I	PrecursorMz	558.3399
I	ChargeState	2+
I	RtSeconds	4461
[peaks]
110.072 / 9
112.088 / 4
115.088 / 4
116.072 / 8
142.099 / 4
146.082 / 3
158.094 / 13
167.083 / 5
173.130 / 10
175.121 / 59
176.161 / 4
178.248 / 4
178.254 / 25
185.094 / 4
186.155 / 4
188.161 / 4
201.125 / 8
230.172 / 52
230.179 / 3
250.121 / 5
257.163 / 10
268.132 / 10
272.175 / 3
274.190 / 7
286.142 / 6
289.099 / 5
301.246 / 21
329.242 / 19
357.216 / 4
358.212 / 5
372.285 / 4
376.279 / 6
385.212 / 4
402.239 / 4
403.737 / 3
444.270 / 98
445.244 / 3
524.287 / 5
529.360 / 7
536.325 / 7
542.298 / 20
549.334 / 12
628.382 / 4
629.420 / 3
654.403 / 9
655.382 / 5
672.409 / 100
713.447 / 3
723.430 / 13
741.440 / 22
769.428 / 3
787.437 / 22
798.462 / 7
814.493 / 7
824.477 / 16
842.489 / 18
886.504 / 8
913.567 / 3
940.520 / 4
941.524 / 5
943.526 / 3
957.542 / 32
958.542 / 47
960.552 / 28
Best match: [+229.1629]-VDIPSTVR
P(correct): 0.98
Other candidates: n/a
Mods: a TMT 6/10/11-plex tag on the N-terminus
Formula: C46[13C]4H87N12[15N]O15
Share of listed intensity explained: 70%
Protein: S-adenosylmethionine synthase (metK, B8FSB9)
Location: 63-70
Species: Desulfitobacterium hafniense
Precursor neutral mass: 1114.665 Da
Cleavage: one end was not made by the enzyme
Stretches of unproven order: I3-P4
Marked peaks: {"112.088": "imm. R-NH3", "158.094": "y1-NH3+", "167.083": "PS-H2O internal", "173.130": "TV-CO internal", "175.121": "y1+", "185.094": "PS internal", "201.125": "TV internal", "230.172": "intact tag", "257.163": "y2-NH3+", "268.132": "PST-H2O internal", "274.190": "y2+", "286.142": "PST internal", "301.246": "a1+", "329.242": "b1+", "358.212": "y3-NH3+", "385.212": "PSTV internal", "444.270": "b2+", "445.244": "y4-NH3+", "529.360": "a3+", "542.298": "y5-NH3+", "549.334": "prec-H2O++", "654.403": "b4+", "655.382": "y6-NH3+", "672.409": "y6+", "713.447": "a5+", "723.430": "b5-H2O+", "741.440": "b5+", "769.428": "y7-H2O+", "787.437": "y7+", "814.493": "a6+", "824.477": "b6-H2O+", "842.489": "b6+"}

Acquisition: The sample derives from Desulfitobacterium hafniense DCB-2. Experimental condition: strain: DCB-2; material: cells; extract: OFF-Gel peptide fraction; fraction: 08. For digestion, trypsin was used. Fragmentation was carried out by HCD, with Orbitrap Fusion Lumos as the instrument.